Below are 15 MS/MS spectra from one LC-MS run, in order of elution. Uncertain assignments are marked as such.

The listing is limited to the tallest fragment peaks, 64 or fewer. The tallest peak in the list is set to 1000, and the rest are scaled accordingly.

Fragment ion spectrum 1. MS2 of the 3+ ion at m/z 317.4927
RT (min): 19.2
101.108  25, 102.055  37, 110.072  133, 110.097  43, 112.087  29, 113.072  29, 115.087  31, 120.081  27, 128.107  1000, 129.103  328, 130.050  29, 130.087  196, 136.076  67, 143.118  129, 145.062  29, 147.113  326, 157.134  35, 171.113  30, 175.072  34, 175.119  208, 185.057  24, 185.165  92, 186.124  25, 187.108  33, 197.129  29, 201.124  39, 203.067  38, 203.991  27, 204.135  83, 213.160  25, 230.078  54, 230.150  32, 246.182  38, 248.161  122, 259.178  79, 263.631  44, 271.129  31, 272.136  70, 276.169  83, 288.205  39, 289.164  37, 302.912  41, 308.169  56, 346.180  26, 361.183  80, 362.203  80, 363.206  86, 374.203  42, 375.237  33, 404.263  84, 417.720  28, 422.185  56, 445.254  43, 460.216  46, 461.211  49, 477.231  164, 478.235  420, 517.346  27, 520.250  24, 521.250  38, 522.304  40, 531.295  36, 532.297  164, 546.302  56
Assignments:
- 175.119: y1 +R
- 276.169: y2 +T
- 404.263: y3 +K
- 517.346: y4 +L
- 259.178: y4^2+
- 374.203: y6^2+ +DD
- 417.720: y7^2+ +S
- 203.067: b2 +DS
- 185.057: b2-H2O
- 175.072: a2
- 101.108: imm K
- 112.087: imm R-NH3
Best candidate: DSDDLKTR selected as M+1
Certainty: high, 90%
Other possibilities: nothing close
Bonds covered: 6 of 7 | Neutral mass: 949.456 Da (M+1 peak)

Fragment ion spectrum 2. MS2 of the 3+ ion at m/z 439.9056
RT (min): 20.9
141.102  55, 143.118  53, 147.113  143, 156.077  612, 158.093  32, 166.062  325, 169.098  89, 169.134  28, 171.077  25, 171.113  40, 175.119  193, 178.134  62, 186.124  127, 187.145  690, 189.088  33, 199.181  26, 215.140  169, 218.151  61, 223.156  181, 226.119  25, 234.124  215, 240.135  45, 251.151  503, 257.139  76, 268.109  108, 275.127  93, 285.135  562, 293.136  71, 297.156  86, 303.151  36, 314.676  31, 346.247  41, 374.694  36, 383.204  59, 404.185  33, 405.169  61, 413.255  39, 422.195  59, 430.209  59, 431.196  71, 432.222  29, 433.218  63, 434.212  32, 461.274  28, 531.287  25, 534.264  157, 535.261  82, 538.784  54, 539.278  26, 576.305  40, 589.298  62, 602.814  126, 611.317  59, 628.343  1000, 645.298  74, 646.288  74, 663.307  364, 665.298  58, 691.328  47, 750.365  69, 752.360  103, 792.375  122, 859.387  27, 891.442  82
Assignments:
- 147.113: y1 +K
- 218.151: y2 +A
- 346.247: y3 +K
- 461.274: y4 +D
- 576.305: y5 +D
- 691.328: y6 +D
- 792.375: y7 +T
- 891.442: y8 +V
- 538.784: y9^2+ +K(+57.02)
- 383.204: y10^3+ +A
- 602.814: y11^2+ +G
- 171.113: b2 +LG
- 143.118: a2
Best candidate: LGAK(+57.02)VTDDDKAK
Certainty: low, 40%
Other possibilities: nothing close
Neutral mass: 1316.695 Da

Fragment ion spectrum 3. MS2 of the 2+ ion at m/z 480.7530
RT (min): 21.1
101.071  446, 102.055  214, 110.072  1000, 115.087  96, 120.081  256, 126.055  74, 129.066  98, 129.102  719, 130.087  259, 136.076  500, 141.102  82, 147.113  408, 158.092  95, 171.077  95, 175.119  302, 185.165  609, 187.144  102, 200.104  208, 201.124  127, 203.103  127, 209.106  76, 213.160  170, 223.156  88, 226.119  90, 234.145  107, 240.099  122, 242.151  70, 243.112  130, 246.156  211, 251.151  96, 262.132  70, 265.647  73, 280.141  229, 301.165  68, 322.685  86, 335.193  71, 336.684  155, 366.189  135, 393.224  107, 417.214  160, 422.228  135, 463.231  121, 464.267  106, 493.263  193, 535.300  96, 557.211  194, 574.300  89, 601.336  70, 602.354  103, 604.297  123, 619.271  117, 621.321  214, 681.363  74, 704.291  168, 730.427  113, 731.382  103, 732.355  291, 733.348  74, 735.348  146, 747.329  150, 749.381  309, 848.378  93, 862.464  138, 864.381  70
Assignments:
- 681.363: y7
- 280.141: b3 +AAH
- 393.224: b4 +L
- 464.267: b5 +A
- 535.300: b6 +A
- 336.684: b7^2+ +H
- 200.104: y2-H2O
- 262.132: b3-H2O
- 115.087: a2
- 101.071: imm Q
- 110.072: imm H
Best candidate: AAHLAAHAQA
Certainty: low, 60%
Other possibilities: nothing close
Neutral mass: 959.491 Da

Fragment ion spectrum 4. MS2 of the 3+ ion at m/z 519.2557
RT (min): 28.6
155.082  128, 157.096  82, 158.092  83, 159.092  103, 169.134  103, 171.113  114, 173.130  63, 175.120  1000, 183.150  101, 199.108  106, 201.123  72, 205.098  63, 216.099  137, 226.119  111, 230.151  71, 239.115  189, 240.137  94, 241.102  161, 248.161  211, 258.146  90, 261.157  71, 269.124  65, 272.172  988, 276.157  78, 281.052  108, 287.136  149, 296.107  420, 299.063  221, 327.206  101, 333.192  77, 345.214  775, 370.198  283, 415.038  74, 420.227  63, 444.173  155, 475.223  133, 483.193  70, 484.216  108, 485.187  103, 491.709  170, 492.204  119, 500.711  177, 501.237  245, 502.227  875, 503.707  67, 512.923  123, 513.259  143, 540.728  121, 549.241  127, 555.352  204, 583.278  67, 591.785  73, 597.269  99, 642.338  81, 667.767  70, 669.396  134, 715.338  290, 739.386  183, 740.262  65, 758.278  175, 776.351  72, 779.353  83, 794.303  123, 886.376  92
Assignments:
- 248.161: y2 +TK
- 345.214: y3 +P
- 555.352: y5 +PL
- 669.396: y6 +N
- 239.115: b2 +HT
- 758.278: b6
- 886.376: b7 +K
- 500.711: b8^2+ +N
- 549.241: b9^2+ +P
- 230.151: y2-H2O
- 327.206: y3-H2O
- 491.709: b8-H2O^2+
- 492.204: b8-NH3^2+
- 540.728: b9-NH3^2+
- 597.269: b10-NH3^2+
- 512.923: prec-H2O^3+
- 513.259: prec-H2O^3+ M+1
Best candidate: HTETC(+57.02)EKNPLPTK selected as M+1
Certainty: high, 90%
Other possibilities: nothing close
Bonds covered: 7 of 12 | Neutral mass: 1554.745 Da (M+1 peak)

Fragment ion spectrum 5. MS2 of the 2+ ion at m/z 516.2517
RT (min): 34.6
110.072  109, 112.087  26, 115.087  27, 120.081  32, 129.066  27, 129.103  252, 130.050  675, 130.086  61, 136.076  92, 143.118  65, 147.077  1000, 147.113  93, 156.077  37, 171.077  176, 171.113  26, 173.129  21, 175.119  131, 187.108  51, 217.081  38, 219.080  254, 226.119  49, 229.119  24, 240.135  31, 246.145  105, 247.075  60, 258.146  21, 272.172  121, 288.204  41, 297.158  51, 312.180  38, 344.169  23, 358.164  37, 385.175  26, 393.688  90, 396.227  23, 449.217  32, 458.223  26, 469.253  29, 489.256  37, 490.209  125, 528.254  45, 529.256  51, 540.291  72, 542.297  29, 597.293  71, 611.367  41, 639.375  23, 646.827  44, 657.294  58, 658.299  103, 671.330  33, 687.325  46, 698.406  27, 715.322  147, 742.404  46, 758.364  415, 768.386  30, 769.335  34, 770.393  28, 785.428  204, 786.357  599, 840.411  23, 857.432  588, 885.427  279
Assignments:
- 147.077: y1 +Q
- 246.145: y2 +V
- 542.297: y5 +PQA
- 785.428: y7 +SR
- 247.075: b2 +DM
- 490.209: b4 +SR
- 715.322: b6 +PQ
- 358.164: b6^2+
- 786.357: b7 +A
- 885.427: b8 +V
- 129.066: y1-H2O
- 130.050: y1-NH3
- 229.119: y2-NH3
- 769.335: b7-NH3
- 219.080: a2
- 687.325: a6
- 758.364: a7
- 857.432: a8
- 143.118: internal AV-CO
- 171.113: internal AV
- 226.119: internal PQ
- 297.158: internal PQA
- 396.227: internal PQAV
- 469.253: internal SRPQ
- 112.087: imm R-NH3
Best candidate: DMSRPQAVQ
Certainty: very high, 99%
Other possibilities: nothing close
Bonds covered: 5 of 8 | Neutral mass: 1030.489 Da

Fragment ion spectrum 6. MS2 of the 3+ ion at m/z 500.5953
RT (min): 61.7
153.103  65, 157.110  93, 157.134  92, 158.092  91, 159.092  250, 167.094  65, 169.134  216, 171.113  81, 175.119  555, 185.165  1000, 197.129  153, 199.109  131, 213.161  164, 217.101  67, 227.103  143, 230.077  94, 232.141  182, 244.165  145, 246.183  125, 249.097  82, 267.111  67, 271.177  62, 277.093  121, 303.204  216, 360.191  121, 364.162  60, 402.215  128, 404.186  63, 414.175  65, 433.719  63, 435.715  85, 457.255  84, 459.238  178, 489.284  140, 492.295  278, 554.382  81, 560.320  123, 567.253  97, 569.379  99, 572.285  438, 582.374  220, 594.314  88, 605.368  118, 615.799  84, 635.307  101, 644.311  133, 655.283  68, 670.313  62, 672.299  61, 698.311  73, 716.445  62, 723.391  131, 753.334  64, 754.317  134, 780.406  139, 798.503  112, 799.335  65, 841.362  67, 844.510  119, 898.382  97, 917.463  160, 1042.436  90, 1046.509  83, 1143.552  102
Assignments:
- 246.183: y2 +VK
- 303.204: y3 +G
- 489.284: y4 +W
- 560.320: y5 +A
- 723.391: y6 +Y
- 917.463: y7 +H(+57.02)
- 459.238: y7^2+
- 1046.509: y8 +E
- 1143.552: y9 +P
- 572.285: y9^2+
- 615.799: y10^2+ +S
- 644.311: y11^2+ +G
- 213.161: b2 +VI
- 635.307: y11-H2O^2+
- 185.165: a2
- 655.283: internal PEH(+57.02)YA
- 841.362: internal PEH(+57.02)YAW
- 159.092: imm W
Best candidate: VIGSPEH(+57.02)YAWGVK
Certainty: moderate, 70%
Other possibilities: nothing close
Neutral mass: 1498.764 Da

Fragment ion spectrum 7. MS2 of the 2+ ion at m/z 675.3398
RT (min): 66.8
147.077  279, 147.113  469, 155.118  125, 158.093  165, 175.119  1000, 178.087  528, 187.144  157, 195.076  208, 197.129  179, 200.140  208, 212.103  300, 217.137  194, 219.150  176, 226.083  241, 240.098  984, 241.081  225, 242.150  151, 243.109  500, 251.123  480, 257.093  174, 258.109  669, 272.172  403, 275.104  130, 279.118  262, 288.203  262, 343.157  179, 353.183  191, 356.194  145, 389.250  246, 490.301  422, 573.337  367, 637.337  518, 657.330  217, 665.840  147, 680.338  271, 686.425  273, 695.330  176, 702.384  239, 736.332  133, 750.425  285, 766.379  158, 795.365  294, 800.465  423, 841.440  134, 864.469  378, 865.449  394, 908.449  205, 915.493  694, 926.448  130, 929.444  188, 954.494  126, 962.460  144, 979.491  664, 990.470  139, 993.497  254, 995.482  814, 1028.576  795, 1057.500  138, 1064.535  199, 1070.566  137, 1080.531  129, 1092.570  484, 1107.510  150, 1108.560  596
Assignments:
- 175.119: y1 +R
- 288.203: y2 +L
- 389.250: y3 +T
- 490.301: y4 +T
- 637.337: y5 +M(+15.99)
- 750.425: y6 +L
- 864.469: y7 +N
- 979.491: y8 +N(+0.98)
- 1092.570: y9 +L
- 258.109: b2 +EQ
- 158.093: y1-NH3
- 573.337: y5-CH4SO
- 686.425: y6-CH4SO
- 800.465: y7-CH4SO
- 915.493: y8-CH4SO
- 962.460: y8-NH3
- 1028.576: y9-CH4SO
- 240.098: b2-H2O
- 241.081: b2-NH3
- 353.183: b3-H2O
- 695.330: b6-H2O
Best candidate: EQLN(+0.98)NLM(+15.99)TTLR
Certainty: low, 55%
Other possibilities: EQLNN(+0.98)LM(+15.99)TTLR [low, 45%]
Neutral mass: 1348.665 Da

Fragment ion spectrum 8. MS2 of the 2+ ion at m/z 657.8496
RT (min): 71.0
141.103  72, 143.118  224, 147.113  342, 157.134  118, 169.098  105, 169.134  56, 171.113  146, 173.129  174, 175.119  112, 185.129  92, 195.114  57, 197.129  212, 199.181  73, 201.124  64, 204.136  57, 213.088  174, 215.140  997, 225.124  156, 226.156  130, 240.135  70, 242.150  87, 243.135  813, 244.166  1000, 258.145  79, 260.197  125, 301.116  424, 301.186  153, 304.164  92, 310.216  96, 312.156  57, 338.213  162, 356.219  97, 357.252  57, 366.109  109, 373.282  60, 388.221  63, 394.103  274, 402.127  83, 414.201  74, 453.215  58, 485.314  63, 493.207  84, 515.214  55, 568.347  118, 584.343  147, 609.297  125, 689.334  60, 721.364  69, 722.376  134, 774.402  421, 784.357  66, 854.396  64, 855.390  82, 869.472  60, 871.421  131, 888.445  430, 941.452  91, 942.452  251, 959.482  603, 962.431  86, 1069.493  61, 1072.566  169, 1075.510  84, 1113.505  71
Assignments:
- 147.113: y1 +K
- 260.197: y2 +I
- 373.282: y3 +I
- 774.402: y7
- 888.445: y8 +N
- 959.482: y9 +A
- 1072.566: y10 +I
- 243.135: b2 +EL
- 356.219: b3 +I
- 584.343: y5-H2O
- 871.421: y8-NH3
- 942.452: y9-NH3
- 225.124: b2-H2O
- 215.140: a2
- 157.134: internal IA-CO
- 185.129: internal IA
- 301.116: internal ANN(+0.98)
- 402.127: internal N(+0.98)GND
- 414.201: internal IANN(+0.98)
Best candidate: ELIANN(+0.98)GNDIIK
Certainty: moderate, 80%
Other possibilities: ELIANNGN(+0.98)DIIK [very low, 15%]
Neutral mass: 1313.685 Da

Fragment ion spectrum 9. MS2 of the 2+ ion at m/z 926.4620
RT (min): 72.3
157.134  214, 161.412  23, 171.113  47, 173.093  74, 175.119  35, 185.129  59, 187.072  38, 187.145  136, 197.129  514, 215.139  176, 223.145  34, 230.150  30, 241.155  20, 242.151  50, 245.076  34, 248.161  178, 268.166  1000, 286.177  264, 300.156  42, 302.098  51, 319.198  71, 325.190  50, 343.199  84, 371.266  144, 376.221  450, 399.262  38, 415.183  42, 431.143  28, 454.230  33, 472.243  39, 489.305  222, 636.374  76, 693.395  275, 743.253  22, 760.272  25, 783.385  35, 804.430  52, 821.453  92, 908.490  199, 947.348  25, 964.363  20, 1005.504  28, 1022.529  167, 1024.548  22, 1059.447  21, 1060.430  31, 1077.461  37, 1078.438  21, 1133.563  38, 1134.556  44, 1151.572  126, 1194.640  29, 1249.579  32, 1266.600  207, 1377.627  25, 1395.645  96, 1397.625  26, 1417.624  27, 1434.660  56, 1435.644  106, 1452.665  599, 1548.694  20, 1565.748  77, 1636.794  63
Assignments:
- 248.161: y2 +TK
- 319.198: y3 +A
- 376.221: y4 +G
- 489.305: y5 +I
- 636.374: y6 +F
- 693.395: y7 +G
- 821.453: y8 +Q
- 908.490: y9 +S
- 1022.529: y10 +N
- 1151.572: y11 +E
- 1266.600: y12 +D
- 1395.645: y13 +E
- 1452.665: y14 +G
- 1565.748: y15 +I
- 783.385: y15^2+
- 1636.794: y16 +A
- 215.139: b2 +IT
- 286.177: b3 +A
- 399.262: b4 +I
- 230.150: y2-H2O
- 804.430: y8-NH3
- 1005.504: y10-NH3
- 1133.563: y11-H2O
- 1134.556: y11-NH3
- 1249.579: y12-NH3
- 1377.627: y13-H2O
- 1434.660: y14-H2O
- 1435.644: y14-NH3
- 197.129: b2-H2O
- 268.166: b3-H2O
- 187.145: a2
- 371.266: a4
- 157.134: internal AI-CO
- 171.113: internal IG
- 173.093: internal TA
- 185.129: internal AI
- 187.072: internal GE
- 242.151: internal AIG
- 245.076: internal ED
- 300.156: internal IGE
- 302.098: internal GED
- 343.199: internal TAIG
- 415.183: internal IGED
- 431.143: internal GEDE
Best candidate: ITAIGEDENSQGFIGATK selected as M+1
Certainty: very high, 99%
Other possibilities: nothing close
Bonds covered: 15 of 17 | Neutral mass: 1850.909 Da (M+1 peak)

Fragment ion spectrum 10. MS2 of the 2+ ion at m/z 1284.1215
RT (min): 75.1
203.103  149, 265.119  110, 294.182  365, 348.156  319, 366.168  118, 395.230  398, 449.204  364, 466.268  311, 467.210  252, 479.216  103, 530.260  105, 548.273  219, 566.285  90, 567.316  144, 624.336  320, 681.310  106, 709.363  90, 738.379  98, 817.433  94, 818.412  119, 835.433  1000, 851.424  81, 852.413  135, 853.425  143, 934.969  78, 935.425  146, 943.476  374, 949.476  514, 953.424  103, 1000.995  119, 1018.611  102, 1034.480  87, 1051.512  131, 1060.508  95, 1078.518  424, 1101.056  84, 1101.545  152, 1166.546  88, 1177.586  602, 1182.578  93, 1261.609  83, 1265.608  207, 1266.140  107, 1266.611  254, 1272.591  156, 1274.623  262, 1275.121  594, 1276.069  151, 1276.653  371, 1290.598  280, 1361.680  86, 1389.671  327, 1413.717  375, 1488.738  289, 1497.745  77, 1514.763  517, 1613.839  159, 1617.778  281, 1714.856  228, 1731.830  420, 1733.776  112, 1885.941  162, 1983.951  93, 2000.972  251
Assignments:
- 294.182: y2 +FK
- 395.230: y3 +T
- 466.268: y4 +A
- 567.316: y5 +T
- 624.336: y6 +G
- 738.379: y7 +N
- 835.433: y8 +P
- 949.476: y9 +N
- 1078.518: y10 +E
- 1177.586: y11 +V
- 1276.653: y12 +V
- 1413.717: y13 +H
- 1514.763: y14 +T
- 1613.839: y15 +V
- 1885.941: y18 +GNT
- 943.476: y18^2+
- 2000.972: y19 +D
- 1000.995: y19^2+
- 1101.056: y21^2+ +TV
- 1182.578: y22^2+ +Y
- 203.103: b2 +TT
- 366.168: b3 +Y
- 467.210: b4 +T
- 566.285: b5 +V
- 681.310: b6 +D
- 953.424: b9 +GNT
- 1290.598: b12 +VTH
- 1389.671: b13 +V
- 1488.738: b14 +V
- 1617.778: b15 +E
- 1731.830: b16 +N
- 818.412: y8-NH3
- 1060.508: y10-H2O
- 1497.745: y14-NH3
- 934.969: y18-NH3^2+
- 1983.951: y19-NH3
- 348.156: b3-H2O
- 449.204: b4-H2O
- 548.273: b5-H2O
- 1034.480: b10-H2O
- 1272.591: b12-H2O
- 1361.680: a13
- 1274.623: prec-H2O^2+
- 1275.121: prec-NH3^2+
- 265.119: internal TY
- 479.216: internal YTVD
Best candidate: TTYTVDGNTVTHVVENPNGTATFK selected as M+1
Certainty: very high, 99%
Other possibilities: nothing close
Bonds covered: 19 of 23 | Neutral mass: 2566.228 Da (M+1 peak)

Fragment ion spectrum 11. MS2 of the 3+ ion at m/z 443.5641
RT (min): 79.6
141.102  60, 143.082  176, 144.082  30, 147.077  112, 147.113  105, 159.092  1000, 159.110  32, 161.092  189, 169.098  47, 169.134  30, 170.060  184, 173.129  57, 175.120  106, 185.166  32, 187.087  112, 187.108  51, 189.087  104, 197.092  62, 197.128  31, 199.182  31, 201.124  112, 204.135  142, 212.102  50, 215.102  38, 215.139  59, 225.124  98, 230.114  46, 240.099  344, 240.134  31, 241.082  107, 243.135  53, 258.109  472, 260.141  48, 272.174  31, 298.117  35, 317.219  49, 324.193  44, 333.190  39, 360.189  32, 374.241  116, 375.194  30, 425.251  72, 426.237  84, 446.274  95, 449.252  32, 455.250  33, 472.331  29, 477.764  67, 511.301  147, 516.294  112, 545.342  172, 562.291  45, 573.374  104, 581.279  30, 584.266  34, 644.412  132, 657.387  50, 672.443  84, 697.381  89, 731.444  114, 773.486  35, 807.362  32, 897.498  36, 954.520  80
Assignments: no assignments
Best candidate: no confident match
Neutral mass: 1327.670 Da

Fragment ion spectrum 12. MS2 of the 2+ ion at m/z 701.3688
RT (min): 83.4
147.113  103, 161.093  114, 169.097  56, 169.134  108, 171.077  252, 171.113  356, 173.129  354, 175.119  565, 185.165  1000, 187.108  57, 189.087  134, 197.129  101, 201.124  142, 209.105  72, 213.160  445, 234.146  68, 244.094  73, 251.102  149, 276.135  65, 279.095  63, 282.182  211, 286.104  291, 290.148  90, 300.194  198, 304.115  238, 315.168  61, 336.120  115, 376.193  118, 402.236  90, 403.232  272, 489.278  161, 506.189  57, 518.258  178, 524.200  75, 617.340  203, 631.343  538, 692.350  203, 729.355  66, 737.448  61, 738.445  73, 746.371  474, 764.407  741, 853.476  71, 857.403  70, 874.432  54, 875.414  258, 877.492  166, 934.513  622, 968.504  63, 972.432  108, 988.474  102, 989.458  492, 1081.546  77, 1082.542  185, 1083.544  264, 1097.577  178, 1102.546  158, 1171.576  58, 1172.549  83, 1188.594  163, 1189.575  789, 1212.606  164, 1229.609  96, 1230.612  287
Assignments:
- 175.119: y1 +R
- 290.148: y2 +D
- 403.232: y3 +I
- 518.258: y4 +D
- 631.343: y5 +L
- 746.371: y6 +N(+0.98)
- 875.414: y7 +E
- 989.458: y8 +N
- 1102.546: y9 +L
- 1189.575: y10 +S
- 213.160: b2 +LV
- 300.194: b3 +S
- 857.403: y7-H2O
- 972.432: y8-NH3
- 1171.576: y10-H2O
- 1172.549: y10-NH3
- 282.182: b3-H2O
- 185.165: a2
- 169.097: internal VS-H2O
- 173.129: internal SL-CO
- 187.108: internal VS
- 201.124: internal SL
- 244.094: internal NE
- 315.168: internal SLN
Best candidate: LVSLNEN(+0.98)LDIDR
Certainty: very high, 99%
Other possibilities: nothing close
Bonds covered: 10 of 11 | Neutral mass: 1400.723 Da

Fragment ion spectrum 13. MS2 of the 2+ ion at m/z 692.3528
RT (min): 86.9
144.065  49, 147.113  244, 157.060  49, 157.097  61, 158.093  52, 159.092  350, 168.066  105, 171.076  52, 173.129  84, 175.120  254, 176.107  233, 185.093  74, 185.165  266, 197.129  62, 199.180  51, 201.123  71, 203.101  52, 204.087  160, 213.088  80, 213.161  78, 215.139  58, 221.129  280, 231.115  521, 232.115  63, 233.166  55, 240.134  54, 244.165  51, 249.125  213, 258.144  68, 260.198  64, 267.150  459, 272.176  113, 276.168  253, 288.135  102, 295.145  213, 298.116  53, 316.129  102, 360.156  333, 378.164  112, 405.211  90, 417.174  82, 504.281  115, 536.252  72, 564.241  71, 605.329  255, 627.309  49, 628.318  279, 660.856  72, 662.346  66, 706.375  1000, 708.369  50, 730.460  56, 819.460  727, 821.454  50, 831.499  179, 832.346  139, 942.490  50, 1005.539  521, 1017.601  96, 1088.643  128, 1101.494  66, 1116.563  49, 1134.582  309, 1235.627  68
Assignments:
- 175.120: y1 +R
- 276.168: y2 +T
- 405.211: y3 +E
- 504.281: y4 +V
- 605.329: y5 +T
- 706.375: y6 +T
- 819.460: y7 +I
- 1005.539: y8 +W
- 1134.582: y9 +E
- 1235.627: y10 +T
- 249.125: b2 +FT
- 378.164: b3 +E
- 564.241: b4 +W
- 158.093: y1-NH3
- 1116.563: y9-H2O
- 231.115: b2-H2O
- 360.156: b3-H2O
- 221.129: a2
- 536.252: a4
- 173.129: internal TV-CO
- 197.129: internal IT-H2O
- 201.123: internal TV
- 215.139: internal IT
- 288.135: internal EW-CO
- 316.129: internal EW
- 159.092: imm W
Best candidate: FTEWITTVETR selected as M+1
Certainty: very high, 99%
Other possibilities: nothing close
Bonds covered: 10 of 10 | Neutral mass: 1382.691 Da (M+1 peak)

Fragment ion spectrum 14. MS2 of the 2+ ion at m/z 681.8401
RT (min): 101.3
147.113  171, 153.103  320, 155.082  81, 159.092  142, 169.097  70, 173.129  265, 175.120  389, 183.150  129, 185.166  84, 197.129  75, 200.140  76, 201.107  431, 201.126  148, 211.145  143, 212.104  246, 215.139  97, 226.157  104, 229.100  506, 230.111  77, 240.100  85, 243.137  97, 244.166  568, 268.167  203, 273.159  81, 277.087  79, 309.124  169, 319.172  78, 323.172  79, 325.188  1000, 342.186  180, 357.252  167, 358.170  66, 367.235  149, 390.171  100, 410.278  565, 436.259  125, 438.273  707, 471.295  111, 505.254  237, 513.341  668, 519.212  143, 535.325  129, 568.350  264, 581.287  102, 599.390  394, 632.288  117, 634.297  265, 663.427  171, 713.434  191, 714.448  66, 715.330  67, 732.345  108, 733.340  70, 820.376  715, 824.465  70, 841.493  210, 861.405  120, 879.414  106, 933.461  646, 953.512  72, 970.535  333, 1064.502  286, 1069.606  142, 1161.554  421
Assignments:
- 175.120: y1 +R
- 319.172: y3 +SG
- 505.254: y4 +W
- 634.297: y5 +E
- 820.376: y6 +W
- 933.461: y7 +L
- 1064.502: y8 +M
- 1161.554: y9 +P
- 581.287: y9^2+
- 201.126: b2 +VT
- 173.129: a2
- 342.186: internal PML
- 159.092: imm W
Best candidate: VTPMLWEWSGR selected as M+1
Certainty: very high, 99%
Other possibilities: nothing close
Bonds covered: 8 of 10 | Neutral mass: 1361.666 Da (M+1 peak)

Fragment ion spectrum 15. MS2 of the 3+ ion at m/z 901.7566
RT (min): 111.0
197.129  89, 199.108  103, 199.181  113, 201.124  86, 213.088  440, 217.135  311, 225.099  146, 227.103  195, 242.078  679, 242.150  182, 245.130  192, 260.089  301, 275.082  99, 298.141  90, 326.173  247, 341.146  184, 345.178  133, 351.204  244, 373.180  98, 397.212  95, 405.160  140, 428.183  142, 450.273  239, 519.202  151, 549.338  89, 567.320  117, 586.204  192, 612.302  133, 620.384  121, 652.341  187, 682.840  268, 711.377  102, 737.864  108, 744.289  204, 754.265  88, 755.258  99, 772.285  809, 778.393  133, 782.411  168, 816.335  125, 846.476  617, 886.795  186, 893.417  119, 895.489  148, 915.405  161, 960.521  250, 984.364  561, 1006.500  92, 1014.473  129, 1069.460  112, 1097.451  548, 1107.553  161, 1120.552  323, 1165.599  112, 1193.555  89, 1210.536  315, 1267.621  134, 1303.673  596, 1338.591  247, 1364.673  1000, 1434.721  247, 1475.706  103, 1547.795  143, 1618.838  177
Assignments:
- 351.204: y3 +GFK
- 450.273: y4 +V
- 549.338: y5 +V
- 620.384: y6 +A
- 846.476: y8 +PE
- 960.521: y9 +N
- 1120.552: y10 +C(+57.02)
- 1267.621: y11 +F
- 1364.673: y12 +P
- 682.840: y12^2+
- 225.099: b2 +SH
- 586.204: b5 +SC(+57.02)N
- 772.285: b6 +W
- 984.364: b8 +PD
- 1097.451: b9 +L
- 1210.536: b10 +L
- 1338.591: b11 +Q
- 1475.706: y13-NH3
- 737.864: y13-H2O^2+
- 1107.553: y19-NH3^2+
- 755.258: b6-NH3
- 744.289: a6
- 1069.460: a9
- 199.108: internal PE-CO
- 213.088: internal PD
- 217.135: internal PF-CO
- 227.103: internal PE
- 242.150: internal LQ
- 245.130: internal PF
- 275.082: internal C(+57.02)N
- 298.141: internal PEA
- 326.173: internal PDL
- 341.146: internal NPE
- 397.212: internal PEAV
- 405.160: internal PFC(+57.02)
- 519.202: internal PFC(+57.02)N
- 567.320: internal PDLLQ
Best candidate: SHSC(+57.02)NWPDLLQPFC(+57.02)NPEAVVGFK selected as M+1
Certainty: very high, 99%
Other possibilities: nothing close
Bonds covered: 15 of 22 | Neutral mass: 2702.248 Da (M+1 peak)

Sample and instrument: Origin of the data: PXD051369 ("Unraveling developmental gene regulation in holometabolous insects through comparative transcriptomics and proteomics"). Organism of origin: Bombyx mori. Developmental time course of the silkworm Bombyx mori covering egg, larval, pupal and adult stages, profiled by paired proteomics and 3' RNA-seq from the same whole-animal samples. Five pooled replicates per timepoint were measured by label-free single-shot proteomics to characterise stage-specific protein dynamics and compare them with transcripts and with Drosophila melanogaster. Experimental condition: material: whole animal; time: pupa, day 3 post-pupation; stage: pupa. Protease: trypsin. The mass spectrometer used was Orbitrap Exploris 480, with HCD as the fragmentation method.